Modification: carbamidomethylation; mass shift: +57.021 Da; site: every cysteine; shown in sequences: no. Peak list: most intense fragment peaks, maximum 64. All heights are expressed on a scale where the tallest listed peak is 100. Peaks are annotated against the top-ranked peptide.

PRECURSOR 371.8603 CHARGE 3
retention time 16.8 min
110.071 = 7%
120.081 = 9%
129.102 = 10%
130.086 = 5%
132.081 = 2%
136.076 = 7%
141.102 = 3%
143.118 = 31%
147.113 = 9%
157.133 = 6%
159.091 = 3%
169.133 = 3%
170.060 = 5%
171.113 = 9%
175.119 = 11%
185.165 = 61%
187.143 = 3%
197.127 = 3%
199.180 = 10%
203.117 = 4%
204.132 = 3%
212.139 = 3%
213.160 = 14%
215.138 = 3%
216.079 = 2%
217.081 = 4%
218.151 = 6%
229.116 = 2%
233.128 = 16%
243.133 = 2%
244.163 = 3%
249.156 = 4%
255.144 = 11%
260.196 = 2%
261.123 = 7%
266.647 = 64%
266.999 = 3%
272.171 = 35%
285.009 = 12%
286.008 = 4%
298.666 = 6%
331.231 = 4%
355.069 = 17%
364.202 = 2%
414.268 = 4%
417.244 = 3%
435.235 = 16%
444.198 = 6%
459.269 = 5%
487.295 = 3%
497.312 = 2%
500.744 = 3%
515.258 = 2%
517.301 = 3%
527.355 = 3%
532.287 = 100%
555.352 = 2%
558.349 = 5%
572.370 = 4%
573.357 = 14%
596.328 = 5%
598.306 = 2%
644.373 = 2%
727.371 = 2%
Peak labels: 175.119: y1 +R; 459.269: y5; 596.328: y6 +H; 298.666: y6^2; 727.371: y7 +M; 444.198: y8^2 +C; 500.744: y9^2 +I; 199.180: a2; 110.071: immonium H
What it could be:
1) IICMHGGIGR | 0.90
Formula: C46H80N16O12S2 | Monoisotopic mass: 1112.5583 Da | Precursor error: +0.7 ppm | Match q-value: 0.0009

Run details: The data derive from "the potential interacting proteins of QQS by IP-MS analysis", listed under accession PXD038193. The biological material was derived from Arabidopsis thaliana. Sample conditions: material: anthers; time: flower stage 12-15; genotype: QQS overexpression (35S:QQS-Flag); extract: anti-FLAG immunoprecipitation. The proteins underwent trypsin digestion. For these measurements the instrument was LTQ and fragmentation was done by HCD.